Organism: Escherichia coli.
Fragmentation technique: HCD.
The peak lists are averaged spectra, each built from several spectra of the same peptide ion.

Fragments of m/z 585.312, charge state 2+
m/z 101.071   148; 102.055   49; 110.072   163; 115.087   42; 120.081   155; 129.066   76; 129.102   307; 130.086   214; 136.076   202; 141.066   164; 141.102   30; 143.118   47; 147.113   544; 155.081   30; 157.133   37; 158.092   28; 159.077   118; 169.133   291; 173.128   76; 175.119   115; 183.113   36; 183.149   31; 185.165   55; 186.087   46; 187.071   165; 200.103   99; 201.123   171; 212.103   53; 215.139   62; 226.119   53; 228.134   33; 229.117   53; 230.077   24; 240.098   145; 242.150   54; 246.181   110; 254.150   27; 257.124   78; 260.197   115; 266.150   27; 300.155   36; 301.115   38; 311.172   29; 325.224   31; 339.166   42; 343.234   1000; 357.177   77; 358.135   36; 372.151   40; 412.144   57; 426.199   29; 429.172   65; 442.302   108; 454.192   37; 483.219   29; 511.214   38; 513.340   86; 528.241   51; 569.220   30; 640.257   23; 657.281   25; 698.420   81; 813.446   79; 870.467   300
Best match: ADLGDNAAVPVK (prob. 0.99)
Mods: none | Chemical formula: C50H84N14O18 | Calculated mass: 1168.6088 Da | Share of listed intensity explained: 60% | Bond coverage: 9 of 11 | Residues whose order the peaks leave open: A1-D2, N6-A7
Fragment assignments:
y1-H2O: 129.102
y1-NH3: 130.086
y1: 147.113
internal NA-CO: 158.092
a2: 159.077
internal NA: 186.087
b2: 187.071
internal DL-CO: 201.123
internal DL: 229.117
internal DN: 230.077
internal AAV: 242.150
y2: 246.181
internal NAA: 257.124
b3: 300.155
internal DNA: 301.115
y3-H2O: 325.224
b4-H2O: 339.166
y3: 343.234
b4: 357.177
internal GDNA: 358.135
internal DNAA: 372.151
y4: 442.302
b5-H2O: 454.192
y5: 513.340
b6-NH3: 569.220
b7-NH3: 640.257
b7: 657.281
y7: 698.420
y8: 813.446
y9: 870.467